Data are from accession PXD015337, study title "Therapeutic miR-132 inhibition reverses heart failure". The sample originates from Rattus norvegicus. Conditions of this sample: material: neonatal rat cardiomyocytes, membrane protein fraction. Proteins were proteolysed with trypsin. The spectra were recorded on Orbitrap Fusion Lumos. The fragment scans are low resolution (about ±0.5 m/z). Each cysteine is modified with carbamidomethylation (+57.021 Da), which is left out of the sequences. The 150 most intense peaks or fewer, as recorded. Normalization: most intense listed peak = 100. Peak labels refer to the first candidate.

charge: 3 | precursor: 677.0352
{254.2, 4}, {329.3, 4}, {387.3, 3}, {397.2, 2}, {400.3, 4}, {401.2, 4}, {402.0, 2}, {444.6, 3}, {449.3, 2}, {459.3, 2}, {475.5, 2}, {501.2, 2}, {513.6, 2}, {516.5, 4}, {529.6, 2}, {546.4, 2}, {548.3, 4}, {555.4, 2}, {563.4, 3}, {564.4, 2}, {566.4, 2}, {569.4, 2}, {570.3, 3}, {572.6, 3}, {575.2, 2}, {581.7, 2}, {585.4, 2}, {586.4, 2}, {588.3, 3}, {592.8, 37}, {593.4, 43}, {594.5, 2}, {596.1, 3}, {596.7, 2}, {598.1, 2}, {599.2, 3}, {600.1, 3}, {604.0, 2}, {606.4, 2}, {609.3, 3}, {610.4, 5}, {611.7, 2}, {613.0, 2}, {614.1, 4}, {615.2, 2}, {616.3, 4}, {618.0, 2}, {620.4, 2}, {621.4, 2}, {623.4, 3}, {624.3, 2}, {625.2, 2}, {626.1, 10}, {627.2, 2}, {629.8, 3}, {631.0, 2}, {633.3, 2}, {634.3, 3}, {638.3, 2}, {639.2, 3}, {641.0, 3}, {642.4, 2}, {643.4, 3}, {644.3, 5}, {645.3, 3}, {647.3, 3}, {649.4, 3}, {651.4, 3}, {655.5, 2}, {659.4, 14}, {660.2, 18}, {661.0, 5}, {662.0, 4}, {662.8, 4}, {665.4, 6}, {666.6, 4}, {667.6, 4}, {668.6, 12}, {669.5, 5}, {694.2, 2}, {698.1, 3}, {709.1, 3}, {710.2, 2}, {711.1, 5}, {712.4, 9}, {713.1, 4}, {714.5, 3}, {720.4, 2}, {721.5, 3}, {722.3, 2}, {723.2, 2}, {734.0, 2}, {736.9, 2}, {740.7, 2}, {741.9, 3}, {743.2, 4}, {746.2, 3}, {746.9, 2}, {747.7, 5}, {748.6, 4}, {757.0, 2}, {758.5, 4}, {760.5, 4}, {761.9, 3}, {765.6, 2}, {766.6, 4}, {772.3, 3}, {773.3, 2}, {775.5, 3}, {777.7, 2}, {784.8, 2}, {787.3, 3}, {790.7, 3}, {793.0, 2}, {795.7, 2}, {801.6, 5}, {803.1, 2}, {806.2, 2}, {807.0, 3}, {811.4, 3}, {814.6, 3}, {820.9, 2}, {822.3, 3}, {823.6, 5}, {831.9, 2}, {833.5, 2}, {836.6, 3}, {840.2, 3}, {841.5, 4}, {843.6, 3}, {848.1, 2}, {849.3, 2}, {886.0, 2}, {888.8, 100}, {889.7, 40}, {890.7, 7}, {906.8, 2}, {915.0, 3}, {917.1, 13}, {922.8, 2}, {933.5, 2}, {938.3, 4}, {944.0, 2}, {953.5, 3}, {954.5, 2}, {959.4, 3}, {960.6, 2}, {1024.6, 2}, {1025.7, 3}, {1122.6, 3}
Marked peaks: y_14 3+ (592.8), y_15 3+ (626.1), b_7 (801.6), y_7 or y_14 2+ (888.8)
Putative IDs: {"GPVPWYTINLDLPPYKR": 0.99}
Molecular formula: C98H145N23O24; Calculated monoisotopic mass: 2028.0833 Da; Mass error: +0.2 ppm; Matched intensity: 22%; Source protein: Acid ceramidase (Asah1, Q6P7S1); Protein positions: 44-60; Neutral mass: 2028.084 Da; Order not shown by the fragments: G1-P2, P4-T7, I8-R17